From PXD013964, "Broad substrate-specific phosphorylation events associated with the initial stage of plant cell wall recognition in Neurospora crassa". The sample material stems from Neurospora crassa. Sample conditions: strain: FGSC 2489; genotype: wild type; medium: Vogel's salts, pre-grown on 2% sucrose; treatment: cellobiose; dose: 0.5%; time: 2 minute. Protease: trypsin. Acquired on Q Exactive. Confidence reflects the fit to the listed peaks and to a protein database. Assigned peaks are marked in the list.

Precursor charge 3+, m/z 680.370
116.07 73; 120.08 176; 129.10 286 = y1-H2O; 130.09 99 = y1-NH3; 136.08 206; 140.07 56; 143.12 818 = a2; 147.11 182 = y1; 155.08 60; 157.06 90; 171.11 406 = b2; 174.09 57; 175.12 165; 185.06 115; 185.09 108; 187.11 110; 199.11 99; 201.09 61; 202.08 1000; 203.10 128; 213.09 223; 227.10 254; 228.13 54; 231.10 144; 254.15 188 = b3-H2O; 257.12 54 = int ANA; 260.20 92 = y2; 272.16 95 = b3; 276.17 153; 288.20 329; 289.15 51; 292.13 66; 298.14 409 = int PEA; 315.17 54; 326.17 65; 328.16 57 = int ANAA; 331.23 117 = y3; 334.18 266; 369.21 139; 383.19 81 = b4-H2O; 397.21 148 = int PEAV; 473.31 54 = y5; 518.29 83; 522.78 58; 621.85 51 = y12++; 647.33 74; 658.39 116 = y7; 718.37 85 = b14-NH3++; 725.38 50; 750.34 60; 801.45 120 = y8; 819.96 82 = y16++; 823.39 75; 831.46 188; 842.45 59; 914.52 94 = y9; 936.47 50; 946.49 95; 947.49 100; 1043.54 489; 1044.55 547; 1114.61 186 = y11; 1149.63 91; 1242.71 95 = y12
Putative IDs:
1) AVTEPEAVKAELE[+14.0157]ANAAAIK 0.90
Modified residues: methylation on E13
Residues whose order the peaks leave open: A1-V2, P5-V8, A10-E11, A14-N15